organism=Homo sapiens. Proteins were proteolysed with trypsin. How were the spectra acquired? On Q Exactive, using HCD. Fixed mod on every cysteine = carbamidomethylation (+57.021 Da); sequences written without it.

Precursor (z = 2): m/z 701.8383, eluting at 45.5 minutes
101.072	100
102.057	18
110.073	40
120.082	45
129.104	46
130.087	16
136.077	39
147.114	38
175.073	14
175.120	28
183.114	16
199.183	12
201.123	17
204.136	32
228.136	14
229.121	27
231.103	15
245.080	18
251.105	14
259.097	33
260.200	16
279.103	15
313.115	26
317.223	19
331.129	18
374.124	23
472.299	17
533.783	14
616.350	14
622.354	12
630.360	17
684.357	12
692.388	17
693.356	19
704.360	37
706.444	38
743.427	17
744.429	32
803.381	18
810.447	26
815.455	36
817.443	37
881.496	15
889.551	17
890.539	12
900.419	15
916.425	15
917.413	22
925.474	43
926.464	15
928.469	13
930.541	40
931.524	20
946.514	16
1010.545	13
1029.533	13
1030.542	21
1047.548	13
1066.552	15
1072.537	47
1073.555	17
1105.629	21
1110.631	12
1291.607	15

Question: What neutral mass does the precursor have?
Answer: Result 1401.662 Da; calc: (m/z − 1.00728) × 2.

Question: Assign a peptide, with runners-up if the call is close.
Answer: DSQFDSTTGFLGK
Estimated probability: 0.99

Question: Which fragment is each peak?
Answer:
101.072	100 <imm. Q>
102.057	18 <unknown>
110.073	40 <unknown>
120.082	45 <imm. F>
129.104	46 <y1-H2O>
130.087	16 <y1-NH3>
136.077	39 <unknown>
147.114	38 <y1>
175.073	14 <a2>
175.120	28 <unknown>
183.114	16 <unknown>
199.183	12 <unknown>
201.123	17 <unknown>
204.136	32 <y2>
228.136	14 <unknown>
229.121	27 <unknown>
231.103	15 <unknown>
245.080	18 <unknown>
251.105	14 <unknown>
259.097	33 <unknown>
260.200	16 <unknown>
279.103	15 <unknown>
313.115	26 <b3-H2O>
317.223	19 <y3>
331.129	18 <b3>
374.124	23 <unknown>
472.299	17 <unknown>
533.783	14 <unknown>
616.350	14 <unknown>
622.354	12 <y6>
630.360	17 <unknown>
684.357	12 <unknown>
692.388	17 <unknown>
693.356	19 <unknown>
704.360	37 <unknown>
706.444	38 <unknown>
743.427	17 <unknown>
744.429	32 <unknown>
803.381	18 <unknown>
810.447	26 <y8>
815.455	36 <unknown>
817.443	37 <unknown>
881.496	15 <unknown>
889.551	17 <unknown>
890.539	12 <unknown>
900.419	15 <unknown>
916.425	15 <unknown>
917.413	22 <unknown>
925.474	43 <y9>
926.464	15 <unknown>
928.469	13 <unknown>
930.541	40 <unknown>
931.524	20 <unknown>
946.514	16 <unknown>
1010.545	13 <unknown>
1029.533	13 <unknown>
1030.542	21 <unknown>
1047.548	13 <unknown>
1066.552	15 <unknown>
1072.537	47 <y10>
1073.555	17 <unknown>
1105.629	21 <unknown>
1110.631	12 <unknown>
1291.607	15 <unknown>

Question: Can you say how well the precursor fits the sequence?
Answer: theoretical_mz=701.8279; error=+14.8 ppm.